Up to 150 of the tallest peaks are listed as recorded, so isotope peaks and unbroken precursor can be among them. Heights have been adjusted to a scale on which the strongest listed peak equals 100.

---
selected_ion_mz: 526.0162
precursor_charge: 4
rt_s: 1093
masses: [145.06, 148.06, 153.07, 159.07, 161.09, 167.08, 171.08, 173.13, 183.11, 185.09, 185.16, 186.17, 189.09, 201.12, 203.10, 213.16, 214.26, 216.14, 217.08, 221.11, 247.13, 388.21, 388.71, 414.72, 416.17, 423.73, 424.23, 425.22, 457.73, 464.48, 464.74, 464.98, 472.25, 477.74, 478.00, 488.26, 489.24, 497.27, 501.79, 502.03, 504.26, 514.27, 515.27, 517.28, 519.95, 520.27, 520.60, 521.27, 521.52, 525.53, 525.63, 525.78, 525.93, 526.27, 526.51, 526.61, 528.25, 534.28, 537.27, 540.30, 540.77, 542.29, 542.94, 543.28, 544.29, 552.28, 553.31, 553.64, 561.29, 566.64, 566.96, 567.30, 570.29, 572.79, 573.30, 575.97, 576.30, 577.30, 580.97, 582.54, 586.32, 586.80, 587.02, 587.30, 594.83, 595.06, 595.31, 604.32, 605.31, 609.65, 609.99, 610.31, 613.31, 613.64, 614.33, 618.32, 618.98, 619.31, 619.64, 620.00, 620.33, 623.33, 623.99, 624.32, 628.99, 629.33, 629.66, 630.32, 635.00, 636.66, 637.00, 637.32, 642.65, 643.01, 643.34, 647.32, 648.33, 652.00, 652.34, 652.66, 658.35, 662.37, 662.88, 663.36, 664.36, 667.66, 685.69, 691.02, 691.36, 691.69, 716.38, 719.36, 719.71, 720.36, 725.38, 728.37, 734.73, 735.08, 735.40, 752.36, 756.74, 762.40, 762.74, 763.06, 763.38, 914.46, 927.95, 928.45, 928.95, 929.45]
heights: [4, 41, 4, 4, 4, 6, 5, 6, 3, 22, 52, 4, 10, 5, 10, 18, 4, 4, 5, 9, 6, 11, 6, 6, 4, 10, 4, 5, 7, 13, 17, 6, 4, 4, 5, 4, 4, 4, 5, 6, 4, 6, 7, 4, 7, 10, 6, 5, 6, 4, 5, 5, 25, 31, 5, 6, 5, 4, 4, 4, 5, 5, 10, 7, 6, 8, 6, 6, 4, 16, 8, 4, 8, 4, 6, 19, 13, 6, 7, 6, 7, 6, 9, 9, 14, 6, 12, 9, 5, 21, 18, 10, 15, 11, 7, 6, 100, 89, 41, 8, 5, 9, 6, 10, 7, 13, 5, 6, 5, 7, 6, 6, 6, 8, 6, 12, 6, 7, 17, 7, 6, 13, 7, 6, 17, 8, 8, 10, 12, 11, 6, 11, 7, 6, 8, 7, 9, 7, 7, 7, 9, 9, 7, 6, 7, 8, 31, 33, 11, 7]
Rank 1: (-17.03)-QERLHKAQEEHRTVEVE [confident]
Modified residues: cyclisation to pyroglutamate on the N-terminus; Calculated mass: 2100.0348 Da; Precursor mass error: +0.4 ppm; Share of listed intensity explained: 30%; Cleavages seen: 9 of 16; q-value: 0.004; From protein: Stromal interaction molecule 1 (STIM1, Q13586); Position in protein: 262-278; Taxon: Homo sapiens; Observed mass: 2100.036 Da; Order not fixed by the main ion series: Q1-H5, Q8-E9, E10-R12
Annotation:
* 618.98 = b15+++
* 619.31 = b15+++ M+1
* 148.06 = y1
* 928.45 = b15++ M+1
* 927.95 = b15++
* 575.97 = b14+++
* 576.30 = b14+++ M+1
* 647.32 = b5
* 388.21 = b6++
* 928.95 = b15++ M+2
* 719.36 = y12-NH3++
* 423.73 = b7++
* 542.94 = b13+++
* 552.28 = b9++
* 929.45 = b15++ M+3
* 652.00 = b16+++
* 763.38 = b12++
* 388.71 = b6++ M+1
* 414.72 = b7-H2O++
* 521.52 = prec-H2O++++
* 247.13 = y2
* 424.23 = b7++ M+1

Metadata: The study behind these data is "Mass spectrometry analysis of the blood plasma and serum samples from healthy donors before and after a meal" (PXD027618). Organism: Homo sapiens. Experimental condition: material: blood serum; clinical group: healthy; extract: endogenous peptides (below 10 kDa ultrafiltrate, C18 desalted). Measurement was carried out with no protease digestion. The instrument was Q Exactive HF.